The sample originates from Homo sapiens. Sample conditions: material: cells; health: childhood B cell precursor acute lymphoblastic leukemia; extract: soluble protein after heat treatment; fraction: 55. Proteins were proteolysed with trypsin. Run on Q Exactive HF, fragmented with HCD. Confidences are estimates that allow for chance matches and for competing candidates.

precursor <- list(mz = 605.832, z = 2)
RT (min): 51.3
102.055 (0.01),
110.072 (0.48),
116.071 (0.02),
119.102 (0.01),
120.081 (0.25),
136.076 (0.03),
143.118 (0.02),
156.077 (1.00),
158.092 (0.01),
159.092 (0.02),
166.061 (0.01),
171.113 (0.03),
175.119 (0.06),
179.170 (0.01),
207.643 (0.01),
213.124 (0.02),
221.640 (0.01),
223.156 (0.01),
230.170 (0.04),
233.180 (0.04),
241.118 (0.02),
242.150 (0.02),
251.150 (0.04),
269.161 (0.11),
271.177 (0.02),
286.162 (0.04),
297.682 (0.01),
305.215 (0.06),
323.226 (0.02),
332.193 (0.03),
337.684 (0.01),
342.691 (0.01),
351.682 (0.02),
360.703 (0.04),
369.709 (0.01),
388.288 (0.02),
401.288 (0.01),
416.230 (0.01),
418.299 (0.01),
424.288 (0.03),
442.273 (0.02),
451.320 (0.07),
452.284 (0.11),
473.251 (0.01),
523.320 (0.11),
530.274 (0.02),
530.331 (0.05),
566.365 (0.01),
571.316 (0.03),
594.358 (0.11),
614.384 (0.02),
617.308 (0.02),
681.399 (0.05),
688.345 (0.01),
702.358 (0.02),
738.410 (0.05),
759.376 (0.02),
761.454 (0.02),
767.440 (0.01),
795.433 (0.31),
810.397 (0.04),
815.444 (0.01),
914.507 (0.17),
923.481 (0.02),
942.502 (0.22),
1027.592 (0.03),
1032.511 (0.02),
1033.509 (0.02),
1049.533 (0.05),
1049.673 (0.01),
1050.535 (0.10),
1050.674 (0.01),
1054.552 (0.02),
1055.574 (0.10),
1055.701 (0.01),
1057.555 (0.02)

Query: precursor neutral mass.
1209.649 Da, i.e. (m/z − 1.00728) × 2.

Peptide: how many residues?
9 residues in total.

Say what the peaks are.
156.077 → y1
269.161 → y2
416.230 → y3
473.251 → y4
530.274 → y5
617.308 → y6
688.345 → y7
759.376 → y8
452.284 → b1
523.320 → b2
594.358 → b3
738.410 → b5
795.433 → b6
942.502 → b7
251.150 → y2-18
424.288 → a1
566.365 → a3
767.440 → a6
914.507 → a7
110.072 → imm. H
120.081 → imm. F
305.215 → intact tag

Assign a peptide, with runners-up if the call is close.
(tmtpro)-FAASGGFLH
Chance of being right: 0.99
Not ruled out: nothing close

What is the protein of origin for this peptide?
Polymerase delta-interacting protein 3 (POLDIP3, Q9BY77), residues 201 to 209.